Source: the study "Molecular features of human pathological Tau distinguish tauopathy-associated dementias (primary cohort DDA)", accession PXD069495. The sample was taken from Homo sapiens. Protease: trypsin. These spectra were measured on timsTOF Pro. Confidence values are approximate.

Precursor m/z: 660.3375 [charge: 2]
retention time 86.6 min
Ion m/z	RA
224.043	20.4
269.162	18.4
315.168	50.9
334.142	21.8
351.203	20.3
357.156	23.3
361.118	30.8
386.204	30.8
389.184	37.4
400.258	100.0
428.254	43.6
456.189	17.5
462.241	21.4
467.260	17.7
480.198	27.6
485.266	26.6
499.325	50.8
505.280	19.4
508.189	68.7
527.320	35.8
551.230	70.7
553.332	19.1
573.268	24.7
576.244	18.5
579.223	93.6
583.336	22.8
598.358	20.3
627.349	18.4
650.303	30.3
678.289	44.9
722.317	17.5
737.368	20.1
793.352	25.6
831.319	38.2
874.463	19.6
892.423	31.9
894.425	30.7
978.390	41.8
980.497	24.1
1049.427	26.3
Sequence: GGSLIVAFEGC(+71.04)PV
Est. probability: 98%
Other possibilities: none found
Modifications: propionamide on C11
Formula: C59H94N14O18S
Theoretical neutral mass: 1318.6591 Da
Precursor error: +1.0 ppm
Share of listed intensity explained: 42%
Bonds covered: 6 of 12
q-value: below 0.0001
From protein: Destrin (DSTN, P60981)
Position in protein: 153-165
Protein's organism: Homo sapiens
Precursor neutral mass: 1318.660 Da
Termini: one end was not made by the enzyme
Residues the ladder does not order: G1-L4, F8-E9, C11-V13
Interpreted peaks:
  389.184 y3+
  722.317 y6+
  793.352 y7+
  892.423 y8+
  315.168 b4+
  428.254 b5+
  527.320 b6+
  598.358 b7+
  874.463 b9+
  400.258 a5+
  499.325 a6+
  334.142 int FEG
  361.118 int EGC(+71.04)
  508.189 int FEGC(+71.04)